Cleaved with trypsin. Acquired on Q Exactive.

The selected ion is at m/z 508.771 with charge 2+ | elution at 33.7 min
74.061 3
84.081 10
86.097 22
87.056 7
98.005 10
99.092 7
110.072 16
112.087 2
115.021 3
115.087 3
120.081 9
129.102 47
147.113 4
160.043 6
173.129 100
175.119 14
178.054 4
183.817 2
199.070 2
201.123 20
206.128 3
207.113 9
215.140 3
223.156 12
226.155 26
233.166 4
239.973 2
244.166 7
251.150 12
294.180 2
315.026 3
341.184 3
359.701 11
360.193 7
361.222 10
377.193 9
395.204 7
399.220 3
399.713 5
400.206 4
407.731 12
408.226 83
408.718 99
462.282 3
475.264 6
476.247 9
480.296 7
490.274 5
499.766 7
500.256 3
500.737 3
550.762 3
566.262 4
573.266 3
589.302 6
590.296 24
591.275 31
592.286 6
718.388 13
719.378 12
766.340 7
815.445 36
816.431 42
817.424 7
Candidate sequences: {"SLPKN(deam)N(deam)SVR": "likely"}
Measured neutral mass: 1015.527 Da
Peak identities: 173.129 (a2); 408.718 (y7^2); 816.431 (y7); 591.275 (y5); 226.155 (PK internal); 86.097 (imm. L/I); 201.123 (b2); 175.119 (y1); 719.378 (y6); 361.222 (y3); 84.081 (imm. K-NH3); 476.247 (y4); 360.193 (y6^2); 499.766 (parent-H2O^2); 399.713 (y7-H2O^2); 400.206 (y7-NH3^2); 500.256 (parent-NH3^2); 573.266 (y5-H2O); 341.184 (PKN(deam) internal); 112.087 (imm. R-NH3)